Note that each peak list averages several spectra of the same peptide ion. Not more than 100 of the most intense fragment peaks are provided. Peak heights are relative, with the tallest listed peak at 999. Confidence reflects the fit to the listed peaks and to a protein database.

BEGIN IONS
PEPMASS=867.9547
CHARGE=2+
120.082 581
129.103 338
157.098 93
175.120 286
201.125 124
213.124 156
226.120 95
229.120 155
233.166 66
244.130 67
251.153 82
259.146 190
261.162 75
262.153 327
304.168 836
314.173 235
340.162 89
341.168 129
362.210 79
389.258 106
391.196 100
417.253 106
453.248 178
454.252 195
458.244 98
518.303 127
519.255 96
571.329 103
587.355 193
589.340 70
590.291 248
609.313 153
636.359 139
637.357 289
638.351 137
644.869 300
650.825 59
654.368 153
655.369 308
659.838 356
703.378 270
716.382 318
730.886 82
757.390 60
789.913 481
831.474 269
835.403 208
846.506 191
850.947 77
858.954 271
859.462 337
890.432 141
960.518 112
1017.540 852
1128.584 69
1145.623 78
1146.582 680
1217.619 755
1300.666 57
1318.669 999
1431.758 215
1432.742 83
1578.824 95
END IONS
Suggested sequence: GVFLTAEGEKLAQESR, probability 0.99
Modified residues: none | Elemental formula: C75H123N21O26 | Monoisotopic mass: 1733.8948 Da | Residues whose order the peaks leave open: G1-V2
Peaks accounted for:
- y1, 175.120
- y2, 262.153
- y3, 391.196
- y4, 519.255
- y5, 590.291
- y6, 703.378
- y7, 831.474
- y8, 960.518
- y9, 1017.540
- y10, 1146.582
- y11, 1217.619
- y11^2, 609.313
- y12, 1318.669
- y12^2, 659.838
- y13, 1431.758
- y13^2, 716.382
- y14, 1578.824
- y14^2, 789.913
- b2, 157.098
- b3, 304.168
- b4, 417.253
- b5, 518.303
- b6, 589.340
- b11, 1145.623
- y12-18, 1300.666
- b6-18, 571.329
- b8-18, 757.390
- a2, 129.103
- a4, 389.258
- prec-18^2, 858.954
- internal FL-28, 233.166
- internal FL, 261.162
- internal FLT, 362.210
- F immonium, 120.082
- prec-18^2 13C, 859.462
- y13 13C, 1432.742

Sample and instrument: The sample was taken from Escherichia coli. Peptide fragmentation: HCD.